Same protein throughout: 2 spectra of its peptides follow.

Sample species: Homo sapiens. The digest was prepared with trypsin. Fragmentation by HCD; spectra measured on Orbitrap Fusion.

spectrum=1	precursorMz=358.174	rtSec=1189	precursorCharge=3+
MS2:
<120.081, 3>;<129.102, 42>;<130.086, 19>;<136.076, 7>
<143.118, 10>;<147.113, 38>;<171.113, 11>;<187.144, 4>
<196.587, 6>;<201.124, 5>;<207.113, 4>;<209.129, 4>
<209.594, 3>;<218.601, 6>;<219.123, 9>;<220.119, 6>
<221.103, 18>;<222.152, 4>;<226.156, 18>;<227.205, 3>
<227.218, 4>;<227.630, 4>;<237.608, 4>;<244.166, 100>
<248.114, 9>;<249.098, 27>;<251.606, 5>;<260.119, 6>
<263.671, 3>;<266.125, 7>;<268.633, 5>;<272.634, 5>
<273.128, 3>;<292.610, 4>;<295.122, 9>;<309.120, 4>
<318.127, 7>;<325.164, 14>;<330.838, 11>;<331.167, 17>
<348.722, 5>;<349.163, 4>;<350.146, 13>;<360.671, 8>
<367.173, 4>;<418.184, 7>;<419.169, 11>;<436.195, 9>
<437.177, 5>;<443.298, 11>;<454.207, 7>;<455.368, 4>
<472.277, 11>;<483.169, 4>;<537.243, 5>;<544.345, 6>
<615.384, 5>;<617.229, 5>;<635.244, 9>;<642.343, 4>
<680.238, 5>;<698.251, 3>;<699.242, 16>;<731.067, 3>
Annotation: {"y1": 147.11, "y2": 244.17, "y4": 472.28, "b2": 266.13, "b3": 367.17, "b4": 454.21, "y1-H2O": 129.10, "y1-NH3": 130.09, "y2-H2O": 226.16, "y6-CH4SO": 642.34, "b2-H2O": 248.11, "b2-NH3": 249.10, "b3-H2O": 349.16, "b3-NH3": 350.15, "b4-H2O": 436.20, "b4-NH3": 437.18, "b4-H2O²⁺": 218.60, "b5-CH4SO": 537.24, "b5-NH3²⁺": 292.61, "b6-H2O": 698.25, "b6-NH3": 699.24}
Proposed sequence: QHTSM[Oxidation]DLPK, probability 99%

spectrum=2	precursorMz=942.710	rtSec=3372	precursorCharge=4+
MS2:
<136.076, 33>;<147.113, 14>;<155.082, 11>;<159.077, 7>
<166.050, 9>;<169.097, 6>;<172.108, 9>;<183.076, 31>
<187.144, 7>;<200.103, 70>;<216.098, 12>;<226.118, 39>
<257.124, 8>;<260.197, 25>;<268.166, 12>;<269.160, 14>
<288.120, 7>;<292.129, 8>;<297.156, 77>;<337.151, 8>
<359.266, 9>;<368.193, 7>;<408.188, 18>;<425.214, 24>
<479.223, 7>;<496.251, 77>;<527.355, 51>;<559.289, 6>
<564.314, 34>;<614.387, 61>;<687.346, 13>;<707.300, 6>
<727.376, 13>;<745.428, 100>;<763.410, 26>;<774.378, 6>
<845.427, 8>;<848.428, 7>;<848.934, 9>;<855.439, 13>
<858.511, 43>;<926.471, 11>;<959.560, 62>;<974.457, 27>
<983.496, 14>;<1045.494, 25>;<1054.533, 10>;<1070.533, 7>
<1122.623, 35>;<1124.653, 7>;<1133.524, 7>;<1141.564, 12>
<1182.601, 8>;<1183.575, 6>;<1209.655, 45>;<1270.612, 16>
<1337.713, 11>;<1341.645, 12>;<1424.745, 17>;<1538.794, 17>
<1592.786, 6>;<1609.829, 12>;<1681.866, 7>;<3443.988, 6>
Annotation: {"y1": 147.11, "y2": 260.20, "y3": 359.27, "y5": 527.36, "y6": 614.39, "y7": 745.43, "y8": 858.51, "y9": 959.56, "y10": 1122.62, "y11": 1209.66, "y12": 1337.71, "y13": 1424.75, "y14": 1538.79, "y15": 1609.83, "b2": 200.10, "b3": 297.16, "b5": 425.21, "b6": 496.25, "b9": 763.41, "b10": 926.47, "b11": 1054.53, "b12": 1182.60, "y15-NH3": 1592.79, "b2-NH3": 183.08, "b4-NH3": 337.15, "b5-NH3": 408.19, "b6-NH3": 479.22, "a2": 172.11, "a3": 269.16, "int(PG)": 155.08, "int(SA)": 159.08, "int(AP)": 169.10, "int(QS)": 216.10, "int(QP)": 226.12, "int(QQ)": 257.12, "int(PGI)": 268.17, "int(SAE)": 288.12, "int(YQ)": 292.13, "int(PGIYQ)": 559.29, "int(PGIYQQ)": 687.35, "immonium Y": 136.08}
Proposed sequence: AQPGAAPGIYQQSAEASSSQGTAANSQSYTIMSPAVLK, probability 99%

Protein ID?
RNA-binding protein 10 (RBM10, P98175).

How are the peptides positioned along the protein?
AQPGAAPGIYQQSAEASSSQGTAANSQSYTIMSPAVLK (499-536), QHTSMDLPK (707-715).

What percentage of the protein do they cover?
The covered part amounts to 47 of 930 residues (5%).